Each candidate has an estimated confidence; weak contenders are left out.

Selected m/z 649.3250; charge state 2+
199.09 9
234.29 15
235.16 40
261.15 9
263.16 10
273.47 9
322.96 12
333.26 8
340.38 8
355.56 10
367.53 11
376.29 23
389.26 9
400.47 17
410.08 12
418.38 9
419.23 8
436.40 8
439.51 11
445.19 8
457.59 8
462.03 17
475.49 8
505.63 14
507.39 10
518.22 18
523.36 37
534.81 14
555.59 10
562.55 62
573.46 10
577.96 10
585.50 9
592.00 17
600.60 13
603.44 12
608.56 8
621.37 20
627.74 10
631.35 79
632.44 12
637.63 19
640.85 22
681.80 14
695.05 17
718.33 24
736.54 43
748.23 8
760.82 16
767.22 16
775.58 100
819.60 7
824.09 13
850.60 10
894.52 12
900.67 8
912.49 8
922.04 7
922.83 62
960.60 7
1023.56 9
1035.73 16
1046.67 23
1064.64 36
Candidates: {"DFLM[+15.9949]GGVSAAVSK": "99%"}
Molecular formula: C56H92N14O19S
Calculated mass: 1296.6384 Da
Precursor mass error: -2.3 ppm
Intensity explained: 46%
Order not shown by the fragments: G5-V7, S12-K13
Marked peaks:
199.09 9 unknown
234.29 15 y2
235.16 40 a2
261.15 9 unknown
263.16 10 b2
273.47 9 unknown
322.96 12 unknown
333.26 8 y3
340.38 8 unknown
355.56 10 unknown
367.53 11 unknown
376.29 23 b3
389.26 9 unknown
400.47 17 unknown
410.08 12 unknown
418.38 9 unknown
419.23 8 unknown
436.40 8 unknown
439.51 11 unknown
445.19 8 unknown
457.59 8 unknown
462.03 17 y10 2+
475.49 8 y5
505.63 14 unknown
507.39 10 unknown
518.22 18 unknown
523.36 37 b4
534.81 14 unknown
555.59 10 unknown
562.55 62 y6
573.46 10 unknown
577.96 10 unknown
585.50 9 unknown
592.00 17 y12 2+
600.60 13 unknown
603.44 12 unknown
608.56 8 unknown
621.37 20 unknown
627.74 10 unknown
631.35 79 unknown
632.44 12 unknown
637.63 19 unknown
640.85 22 unknown
681.80 14 unknown
695.05 17 unknown
718.33 24 unknown
736.54 43 b7
748.23 8 unknown
760.82 16 unknown
767.22 16 unknown
775.58 100 y9
819.60 7 unknown
824.09 13 unknown
850.60 10 unknown
894.52 12 b9
900.67 8 unknown
912.49 8 unknown
922.04 7 unknown
922.83 62 y10
960.60 7 unknown
1023.56 9 unknown
1035.73 16 y11
1046.67 23 b11-H2O
1064.64 36 b11

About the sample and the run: Sample from Arabidopsis thaliana. Digestion protease: trypsin. Instrument and fragmentation method: LTQ Orbitrap Elite, CID. Expect fragment mass errors of up to 0.5 m/z.